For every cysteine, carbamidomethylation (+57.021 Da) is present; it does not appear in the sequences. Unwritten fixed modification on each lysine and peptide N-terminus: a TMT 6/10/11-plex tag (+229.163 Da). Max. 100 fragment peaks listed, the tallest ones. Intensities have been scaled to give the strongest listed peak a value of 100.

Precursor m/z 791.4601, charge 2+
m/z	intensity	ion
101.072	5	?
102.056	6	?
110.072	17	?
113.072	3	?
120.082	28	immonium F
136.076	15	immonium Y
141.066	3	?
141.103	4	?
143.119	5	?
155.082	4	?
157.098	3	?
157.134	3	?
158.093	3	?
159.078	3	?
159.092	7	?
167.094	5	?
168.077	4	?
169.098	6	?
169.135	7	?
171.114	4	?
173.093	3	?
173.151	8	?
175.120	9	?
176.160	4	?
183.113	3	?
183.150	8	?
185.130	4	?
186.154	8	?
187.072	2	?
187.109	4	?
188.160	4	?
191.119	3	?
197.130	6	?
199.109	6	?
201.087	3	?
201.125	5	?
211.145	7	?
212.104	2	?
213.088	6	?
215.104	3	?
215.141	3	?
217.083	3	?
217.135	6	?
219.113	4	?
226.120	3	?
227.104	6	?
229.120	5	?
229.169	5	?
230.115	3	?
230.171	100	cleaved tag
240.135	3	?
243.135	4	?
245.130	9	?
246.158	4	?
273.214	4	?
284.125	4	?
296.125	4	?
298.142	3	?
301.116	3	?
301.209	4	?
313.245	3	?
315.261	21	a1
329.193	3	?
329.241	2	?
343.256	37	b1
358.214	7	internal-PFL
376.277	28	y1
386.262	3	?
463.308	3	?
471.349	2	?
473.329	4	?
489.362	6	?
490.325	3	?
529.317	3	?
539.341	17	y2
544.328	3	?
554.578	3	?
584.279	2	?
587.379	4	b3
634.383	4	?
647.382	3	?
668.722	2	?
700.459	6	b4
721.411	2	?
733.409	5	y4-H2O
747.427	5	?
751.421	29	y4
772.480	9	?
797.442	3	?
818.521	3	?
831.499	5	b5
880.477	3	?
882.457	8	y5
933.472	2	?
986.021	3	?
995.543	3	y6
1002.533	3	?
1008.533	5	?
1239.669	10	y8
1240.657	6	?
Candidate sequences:
- LPFLMPDYK (0.99)
Monoisotopic mass: 1580.9042 Da
Precursor mass error: +0.9 ppm
Bonds covered: 6 of 8
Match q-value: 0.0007
Termini: one end was not made by the enzyme

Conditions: The sample derives from Cupriavidus necator H16. Sample conditions: strain: H16; material: cells. Cleavage enzyme: trypsin. Instrument = Q Exactive. Charge deconvolution was applied to those fragments whose charge was readable.